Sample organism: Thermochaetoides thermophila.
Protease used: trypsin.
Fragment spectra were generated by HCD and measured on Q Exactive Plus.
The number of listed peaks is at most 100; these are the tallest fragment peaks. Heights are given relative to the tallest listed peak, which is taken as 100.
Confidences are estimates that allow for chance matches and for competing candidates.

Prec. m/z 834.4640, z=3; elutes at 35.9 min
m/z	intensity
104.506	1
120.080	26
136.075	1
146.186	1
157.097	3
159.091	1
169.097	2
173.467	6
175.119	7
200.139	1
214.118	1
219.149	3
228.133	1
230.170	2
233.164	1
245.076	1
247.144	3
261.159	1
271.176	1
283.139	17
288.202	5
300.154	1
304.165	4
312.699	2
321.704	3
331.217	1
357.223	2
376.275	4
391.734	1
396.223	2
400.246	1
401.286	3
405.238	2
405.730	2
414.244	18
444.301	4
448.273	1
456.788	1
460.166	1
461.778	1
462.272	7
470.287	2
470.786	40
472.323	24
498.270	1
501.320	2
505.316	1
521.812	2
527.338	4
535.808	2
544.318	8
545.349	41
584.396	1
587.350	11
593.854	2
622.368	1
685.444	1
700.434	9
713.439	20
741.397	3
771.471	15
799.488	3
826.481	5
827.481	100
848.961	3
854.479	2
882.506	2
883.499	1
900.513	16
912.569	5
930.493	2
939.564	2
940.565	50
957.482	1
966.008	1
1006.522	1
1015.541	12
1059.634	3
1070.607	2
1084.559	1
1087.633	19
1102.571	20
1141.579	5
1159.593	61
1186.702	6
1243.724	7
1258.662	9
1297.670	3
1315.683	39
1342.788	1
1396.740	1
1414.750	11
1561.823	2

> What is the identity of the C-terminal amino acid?
Arginine (R).

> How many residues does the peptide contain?
A total of 22 residues.

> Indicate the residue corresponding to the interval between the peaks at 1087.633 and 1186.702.
A difference of 99.069 is observed; it matches valine (V), residue mass 99.068.

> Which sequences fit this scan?
1) (+229.16)-TLTPANLFVGVGSDEAIDALLR: almost certain, 99%

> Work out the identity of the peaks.
m/z 120.080: imm(F)
m/z 157.097: internal VG
m/z 169.097: internal PA
m/z 175.119: y1
m/z 200.139: internal NL-CO
m/z 214.118: internal GVG
m/z 219.149: internal FV-CO
m/z 228.133: internal NL
m/z 230.170: tag ion
m/z 233.164: internal LF-CO
m/z 245.076: internal DE
m/z 247.144: internal FV
m/z 261.159: internal LF
m/z 271.176: y2-NH3
m/z 283.139: internal PAN
m/z 288.202: y2
m/z 300.154: internal AID
m/z 304.165: internal FVG
m/z 331.217: b1
m/z 396.223: internal PANL
m/z 401.286: y3
m/z 444.301: b2
m/z 472.323: y4
m/z 527.338: b3-H2O
m/z 545.349: b3
m/z 587.350: y5
m/z 685.444: a5
m/z 700.434: y6
m/z 713.439: b5
m/z 771.471: y7
m/z 799.488: a6
m/z 827.481: b6
m/z 882.506: y8-H2O
m/z 900.513: y8
m/z 912.569: a7
m/z 930.493: y18²⁺
m/z 940.565: b7
m/z 1015.541: y9
m/z 1059.634: a8
m/z 1070.607: b8-NH3
m/z 1084.559: y10-H2O
m/z 1087.633: b8
m/z 1102.571: y10
m/z 1141.579: y11-H2O
m/z 1159.593: y11
m/z 1186.702: b9
m/z 1243.724: b10
m/z 1258.662: y12
m/z 1297.670: y13-H2O
m/z 1315.683: y13
m/z 1342.788: b11
m/z 1396.740: y14-H2O
m/z 1414.750: y14
m/z 1561.823: y15

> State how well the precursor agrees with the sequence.
Error in ppm: -1.5 (calculated m/z 834.4653).

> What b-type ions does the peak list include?
b1, b2, b3, b5, b6, b7, b8, b9, b10 and b11.